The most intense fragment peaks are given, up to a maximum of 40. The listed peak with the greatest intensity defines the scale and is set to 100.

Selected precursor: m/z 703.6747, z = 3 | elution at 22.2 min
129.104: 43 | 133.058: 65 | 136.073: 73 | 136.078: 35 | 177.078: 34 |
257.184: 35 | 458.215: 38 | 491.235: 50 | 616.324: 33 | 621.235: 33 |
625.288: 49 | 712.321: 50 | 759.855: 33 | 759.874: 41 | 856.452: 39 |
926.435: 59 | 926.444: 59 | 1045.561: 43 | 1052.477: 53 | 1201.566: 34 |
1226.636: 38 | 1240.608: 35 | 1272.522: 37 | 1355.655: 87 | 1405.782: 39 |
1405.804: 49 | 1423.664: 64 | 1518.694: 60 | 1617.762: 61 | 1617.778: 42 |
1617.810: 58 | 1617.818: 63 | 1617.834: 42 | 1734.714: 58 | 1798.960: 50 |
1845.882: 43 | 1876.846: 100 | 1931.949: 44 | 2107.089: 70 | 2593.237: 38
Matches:
  DPSKIKWGDAGAEYVVESTG, probability 90%
PTMs: none; Chemical formula: C93H141N23O33; Calculated monoisotopic mass: 2108.0062 Da; Share of listed intensity explained: 18%; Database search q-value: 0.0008; Measured neutral mass: 2108.002 Da
Peak annotations: 136.078 = Y immonium, 759.874 = b14++, 1226.636 = b12+, 1355.655 = b13+, 1518.694 = b14+, 1617.778 = b15+, 1845.882 = b17+

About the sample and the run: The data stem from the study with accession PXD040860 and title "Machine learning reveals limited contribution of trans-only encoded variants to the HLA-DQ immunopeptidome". Sample: Homo sapiens. Conditions of this sample: run type: fraction series; strain: IHW09052; material: HLA-homozygous B lymphoblastoid cells; medium: RPMI with 15% fetal bovine serum and sodium pyruvate; extract: HLA-DQ-bound peptides (SPVL3 antibody affinity eluate); fraction: RP-HPLC fraction 22. Protease treatment was omitted before the peptides were measured. Acquisition instrument: TripleTOF 5600.